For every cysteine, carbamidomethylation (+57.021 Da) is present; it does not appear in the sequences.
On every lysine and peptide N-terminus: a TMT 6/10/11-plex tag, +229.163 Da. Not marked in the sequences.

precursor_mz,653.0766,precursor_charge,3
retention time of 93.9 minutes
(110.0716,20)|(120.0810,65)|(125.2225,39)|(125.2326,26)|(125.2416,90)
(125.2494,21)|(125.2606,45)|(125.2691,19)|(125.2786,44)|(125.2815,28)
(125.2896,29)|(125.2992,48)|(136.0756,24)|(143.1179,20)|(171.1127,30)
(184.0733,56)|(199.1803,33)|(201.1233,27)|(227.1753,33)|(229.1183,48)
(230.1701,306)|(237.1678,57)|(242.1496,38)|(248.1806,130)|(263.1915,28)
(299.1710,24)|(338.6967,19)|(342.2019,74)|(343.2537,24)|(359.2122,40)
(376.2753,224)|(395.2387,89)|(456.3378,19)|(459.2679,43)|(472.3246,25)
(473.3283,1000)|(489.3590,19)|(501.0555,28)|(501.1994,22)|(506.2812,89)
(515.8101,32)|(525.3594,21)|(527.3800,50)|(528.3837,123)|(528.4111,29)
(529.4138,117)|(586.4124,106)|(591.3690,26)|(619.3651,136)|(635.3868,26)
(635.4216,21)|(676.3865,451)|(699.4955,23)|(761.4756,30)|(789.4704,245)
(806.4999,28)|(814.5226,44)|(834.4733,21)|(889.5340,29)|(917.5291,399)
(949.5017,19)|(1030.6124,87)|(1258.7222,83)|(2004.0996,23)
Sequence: EFIGLQLLDLLPK
Certainty: 99%
Mass error: +0.7 ppm | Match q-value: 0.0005
What each peak is: 473.3283 y2, 676.3865 b4, 917.5291 b6, 230.1701 tag ion, 789.4704 b5, 376.2753 y1, 619.3651 b3, 586.4124 y3, 506.2812 b2, 1030.6124 b7, 1258.7222 b9, 342.2019 internal LLD, 120.0810 imm(F), 237.1678 y2++, 229.1183 internal LD, 814.5226 y5, 359.2122 b1, 242.1496 internal LQ, 199.1803 internal LL-CO, 227.1753 internal LL, 171.1127 internal IG, 761.4756 a5, 889.5340 a6, 201.1233 internal LD-CO, 591.3690 a3, 299.1710 internal GLQ, 699.4955 y4, 143.1179 internal IG-CO

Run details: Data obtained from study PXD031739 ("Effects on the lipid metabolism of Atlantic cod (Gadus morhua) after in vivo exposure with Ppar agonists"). Sample: Gadus morhua. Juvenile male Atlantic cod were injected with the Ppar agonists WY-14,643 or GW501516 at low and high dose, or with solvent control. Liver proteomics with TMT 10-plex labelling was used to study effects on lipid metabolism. Sample details: material: liver. Enzymatic digestion was performed using trypsin. The peptide ions were fragmented by HCD; the mass spectrometer was Q Exactive.